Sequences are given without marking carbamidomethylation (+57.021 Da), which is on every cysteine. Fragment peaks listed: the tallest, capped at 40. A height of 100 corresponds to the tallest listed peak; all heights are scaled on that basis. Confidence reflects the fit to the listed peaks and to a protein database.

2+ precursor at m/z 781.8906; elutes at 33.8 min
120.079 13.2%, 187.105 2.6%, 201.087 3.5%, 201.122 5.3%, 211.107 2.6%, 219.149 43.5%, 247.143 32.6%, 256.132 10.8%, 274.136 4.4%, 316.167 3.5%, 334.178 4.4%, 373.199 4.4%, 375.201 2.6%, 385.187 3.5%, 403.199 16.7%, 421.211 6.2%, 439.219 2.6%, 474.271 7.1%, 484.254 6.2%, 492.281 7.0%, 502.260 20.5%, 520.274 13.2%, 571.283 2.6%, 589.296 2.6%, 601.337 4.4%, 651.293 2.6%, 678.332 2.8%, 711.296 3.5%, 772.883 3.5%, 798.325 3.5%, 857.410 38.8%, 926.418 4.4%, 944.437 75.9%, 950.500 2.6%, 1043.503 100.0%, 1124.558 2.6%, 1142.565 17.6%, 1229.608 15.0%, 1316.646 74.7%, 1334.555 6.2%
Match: FVSSVVSPFSSYEK (99%)
PTMs: none
Theoretical neutral mass: 1561.7664 Da
Cleavages seen: 8 of 13
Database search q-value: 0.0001
Species: Actinidia chinensis
Order not shown by the fragments: F1-V2, P8-F9, Y12-K14
Peak labels: 1043.503: y9 | 944.437: y8 | 1316.646: y12 | 219.149: a2 | 857.410: y7 | 247.143: b2 | 502.260: b5-H2O | 1142.565: y10 | 403.199: b4-H2O | 1229.608: y11 | 520.274: b5 | 120.079: immonium F | 492.281: a5 | 421.211: b4 | 334.178: b3 | 601.337: b6-H2O | 926.418: y8-H2O | 316.167: b3-H2O | 711.296: int(PFSSYE) | 772.883: precursor-H2O(2+) | 439.219: y3 | 950.500: b9 | 1124.558: b11

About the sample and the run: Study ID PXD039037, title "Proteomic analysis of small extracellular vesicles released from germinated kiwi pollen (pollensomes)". Taxonomy: Actinidia chinensis. Extracellular vesicles (pollensomes) were isolated from the medium of kiwi pollen germinated in vitro and profiled by proteomics. The aim was to characterise the vesicle proteome and its markers such as ALIX homolog. The sample: material: extracellular vesicles from pollen; treatment: germinated pollen; medium: germination medium (10% sucrose, boric acid, calcium nitrate). The proteins underwent trypsin digestion. The experiment used TripleTOF 6600 as its mass spectrometer.